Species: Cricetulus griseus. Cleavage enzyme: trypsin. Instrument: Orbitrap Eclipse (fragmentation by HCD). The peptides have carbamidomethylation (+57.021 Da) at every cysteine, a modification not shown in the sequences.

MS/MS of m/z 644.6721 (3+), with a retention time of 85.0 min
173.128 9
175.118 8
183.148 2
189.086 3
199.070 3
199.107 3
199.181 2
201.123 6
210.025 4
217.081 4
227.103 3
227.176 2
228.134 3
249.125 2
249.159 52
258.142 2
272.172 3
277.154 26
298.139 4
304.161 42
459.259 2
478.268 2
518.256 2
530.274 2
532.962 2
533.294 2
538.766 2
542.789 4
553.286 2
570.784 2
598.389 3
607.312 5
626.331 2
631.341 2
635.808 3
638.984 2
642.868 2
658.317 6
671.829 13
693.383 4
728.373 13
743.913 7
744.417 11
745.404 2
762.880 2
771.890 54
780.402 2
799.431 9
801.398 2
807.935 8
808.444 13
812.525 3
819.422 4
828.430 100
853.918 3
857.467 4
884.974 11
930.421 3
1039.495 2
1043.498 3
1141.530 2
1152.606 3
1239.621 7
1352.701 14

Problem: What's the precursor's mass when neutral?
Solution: M = (m/z − 1.00728) × 3 = 1930.994 Da.

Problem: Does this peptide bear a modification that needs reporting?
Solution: No, nothing to report.

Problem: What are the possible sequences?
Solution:
  YLLSLEEERPALVDER (0.99)

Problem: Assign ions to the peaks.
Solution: 828.430: y14++; 771.890: y13++; 249.159: a2; 304.161: y2; 277.154: b2; 671.829: y11++; 728.373: y12++; 884.974: y15++; 173.128: internal LS-CO; 799.431: y7; 175.118: y1; 201.123: internal LS; 607.312: y10++; 819.422: y14-H2O++; 542.789: y9++; 199.181: internal LL-CO; 478.268: y8++; 762.880: y13-H2O++; 227.176: internal LL; 518.256: y4; 459.259: b4-H2O; 631.341: y5